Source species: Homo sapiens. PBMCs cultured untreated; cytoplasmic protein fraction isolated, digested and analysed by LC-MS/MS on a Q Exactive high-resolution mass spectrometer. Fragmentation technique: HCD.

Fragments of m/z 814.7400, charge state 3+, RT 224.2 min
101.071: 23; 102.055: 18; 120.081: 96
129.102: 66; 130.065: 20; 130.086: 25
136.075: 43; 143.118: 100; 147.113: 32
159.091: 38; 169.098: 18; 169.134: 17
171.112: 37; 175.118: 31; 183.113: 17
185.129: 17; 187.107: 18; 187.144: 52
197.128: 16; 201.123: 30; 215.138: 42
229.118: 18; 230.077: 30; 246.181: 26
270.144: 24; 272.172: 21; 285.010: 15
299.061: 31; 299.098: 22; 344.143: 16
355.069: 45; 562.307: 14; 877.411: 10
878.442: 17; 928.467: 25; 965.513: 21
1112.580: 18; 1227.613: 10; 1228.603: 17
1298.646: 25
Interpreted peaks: 143.118 a2, 120.081 Imm-F, 129.102 y1-18, 171.112 b2, 147.113 y1, 246.181 y2, 928.467 y16^2, 130.086 y1-17, 1298.646 y11, 101.071 Imm-Q, 965.513 y8, 1112.580 y9, 344.143 internal LDD, 562.307 y5, 1227.613 y10
Likeliest peptide: GLNDSVTLDDLADFFKQC[+57.0215]GVVK picked at isotope +1
Confidence in the match: probable, 90%
Mods: carbamidomethylation on C18
Molecular formula: C107H169N27O36S
Bond coverage: 9 of 21
Protein: RNA-binding protein EWS (EWSR1, Q01844)
Organism: Homo sapiens